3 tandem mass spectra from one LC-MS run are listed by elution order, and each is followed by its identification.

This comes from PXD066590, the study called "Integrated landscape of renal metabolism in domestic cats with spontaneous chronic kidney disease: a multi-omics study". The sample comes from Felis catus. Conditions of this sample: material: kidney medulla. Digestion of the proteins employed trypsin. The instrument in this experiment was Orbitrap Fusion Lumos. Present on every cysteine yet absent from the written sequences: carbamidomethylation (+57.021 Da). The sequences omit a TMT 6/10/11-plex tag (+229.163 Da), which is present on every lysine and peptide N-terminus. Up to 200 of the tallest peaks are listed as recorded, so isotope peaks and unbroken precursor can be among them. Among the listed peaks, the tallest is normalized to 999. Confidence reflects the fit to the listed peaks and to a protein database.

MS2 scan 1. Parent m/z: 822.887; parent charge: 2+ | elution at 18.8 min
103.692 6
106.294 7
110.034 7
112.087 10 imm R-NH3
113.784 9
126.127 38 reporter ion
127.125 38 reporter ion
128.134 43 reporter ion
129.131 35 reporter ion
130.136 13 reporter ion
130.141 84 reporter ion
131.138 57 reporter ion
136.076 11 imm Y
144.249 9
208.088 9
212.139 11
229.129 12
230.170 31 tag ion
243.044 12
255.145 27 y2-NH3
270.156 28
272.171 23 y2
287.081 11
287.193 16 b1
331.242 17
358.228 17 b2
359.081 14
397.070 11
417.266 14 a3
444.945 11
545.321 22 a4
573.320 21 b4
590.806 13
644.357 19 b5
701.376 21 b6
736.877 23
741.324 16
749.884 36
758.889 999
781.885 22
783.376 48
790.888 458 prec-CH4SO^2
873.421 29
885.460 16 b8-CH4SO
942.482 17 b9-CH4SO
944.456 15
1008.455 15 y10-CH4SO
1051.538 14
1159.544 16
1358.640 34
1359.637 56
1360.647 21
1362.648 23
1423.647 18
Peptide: GASQAGM[+15.9949]TGYGM[+15.9949]PR
Reliability: 0.90
Alternatives: none found
Modifications: oxidation on M7 and oxidation on M12
Stretches of unproven order: S3-Q4, M7-M12, P13-R14

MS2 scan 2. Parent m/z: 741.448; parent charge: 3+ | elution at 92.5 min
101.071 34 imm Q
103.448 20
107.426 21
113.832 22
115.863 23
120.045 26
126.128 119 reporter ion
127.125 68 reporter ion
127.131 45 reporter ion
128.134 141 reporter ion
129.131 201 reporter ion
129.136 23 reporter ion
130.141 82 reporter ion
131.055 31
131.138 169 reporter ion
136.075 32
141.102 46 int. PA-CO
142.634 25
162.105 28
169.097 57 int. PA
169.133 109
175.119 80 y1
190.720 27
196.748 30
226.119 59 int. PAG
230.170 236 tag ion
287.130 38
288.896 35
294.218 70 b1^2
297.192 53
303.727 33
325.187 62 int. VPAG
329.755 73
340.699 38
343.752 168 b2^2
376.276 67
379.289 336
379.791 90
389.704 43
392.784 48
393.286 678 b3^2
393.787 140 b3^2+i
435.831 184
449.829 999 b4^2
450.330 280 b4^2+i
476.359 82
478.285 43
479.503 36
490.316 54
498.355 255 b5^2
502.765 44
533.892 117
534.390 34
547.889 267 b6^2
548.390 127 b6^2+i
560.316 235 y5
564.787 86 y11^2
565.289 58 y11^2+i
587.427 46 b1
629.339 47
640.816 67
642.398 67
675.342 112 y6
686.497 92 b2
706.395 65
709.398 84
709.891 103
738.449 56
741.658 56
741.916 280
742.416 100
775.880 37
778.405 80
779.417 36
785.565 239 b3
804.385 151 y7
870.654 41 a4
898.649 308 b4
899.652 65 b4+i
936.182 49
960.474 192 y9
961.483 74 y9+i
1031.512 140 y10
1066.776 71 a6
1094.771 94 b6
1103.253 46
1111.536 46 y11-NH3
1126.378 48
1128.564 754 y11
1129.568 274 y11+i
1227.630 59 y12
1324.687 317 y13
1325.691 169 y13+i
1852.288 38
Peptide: KVVIPVPAGVEDGQTVR
Reliability: 0.99
Alternatives: none found
Modifications: only the fixed ones
Species: Felis catus
Stretches of unproven order: G9-V10, G13-V16

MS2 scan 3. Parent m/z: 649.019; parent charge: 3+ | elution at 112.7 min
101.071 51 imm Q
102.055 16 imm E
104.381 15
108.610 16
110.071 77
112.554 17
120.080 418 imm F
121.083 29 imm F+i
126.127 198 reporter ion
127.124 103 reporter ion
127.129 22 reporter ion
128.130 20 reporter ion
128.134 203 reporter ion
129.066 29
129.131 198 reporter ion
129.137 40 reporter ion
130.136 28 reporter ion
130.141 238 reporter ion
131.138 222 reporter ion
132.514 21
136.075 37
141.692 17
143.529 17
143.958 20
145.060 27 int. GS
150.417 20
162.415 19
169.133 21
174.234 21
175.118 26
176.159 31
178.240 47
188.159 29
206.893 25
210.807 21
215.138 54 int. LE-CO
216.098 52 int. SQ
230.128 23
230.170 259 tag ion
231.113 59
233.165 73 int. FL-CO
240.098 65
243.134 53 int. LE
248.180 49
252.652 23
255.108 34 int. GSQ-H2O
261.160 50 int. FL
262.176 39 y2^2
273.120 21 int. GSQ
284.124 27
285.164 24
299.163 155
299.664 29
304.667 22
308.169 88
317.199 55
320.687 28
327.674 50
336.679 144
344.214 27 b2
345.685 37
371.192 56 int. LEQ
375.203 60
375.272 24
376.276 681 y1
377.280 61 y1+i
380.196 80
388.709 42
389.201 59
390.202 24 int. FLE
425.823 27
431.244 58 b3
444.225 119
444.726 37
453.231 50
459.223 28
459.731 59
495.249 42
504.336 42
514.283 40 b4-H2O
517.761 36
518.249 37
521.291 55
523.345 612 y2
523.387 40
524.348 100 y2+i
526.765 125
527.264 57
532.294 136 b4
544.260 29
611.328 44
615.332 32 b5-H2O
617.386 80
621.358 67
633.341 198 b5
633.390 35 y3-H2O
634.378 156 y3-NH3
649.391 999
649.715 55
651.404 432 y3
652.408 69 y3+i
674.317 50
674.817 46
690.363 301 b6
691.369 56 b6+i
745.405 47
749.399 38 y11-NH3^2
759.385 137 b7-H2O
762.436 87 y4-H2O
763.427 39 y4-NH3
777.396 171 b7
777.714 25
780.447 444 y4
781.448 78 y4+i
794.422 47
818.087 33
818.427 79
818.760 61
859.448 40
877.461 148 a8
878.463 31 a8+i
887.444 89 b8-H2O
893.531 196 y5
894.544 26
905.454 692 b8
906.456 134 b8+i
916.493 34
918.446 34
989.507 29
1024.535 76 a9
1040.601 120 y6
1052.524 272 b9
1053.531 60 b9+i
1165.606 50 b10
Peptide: GGSTTGSQFLEQFK
Reliability: 0.99
Alternatives: none found
Modifications: only the fixed ones
Species: Felis catus
Stretches of unproven order: G1-G2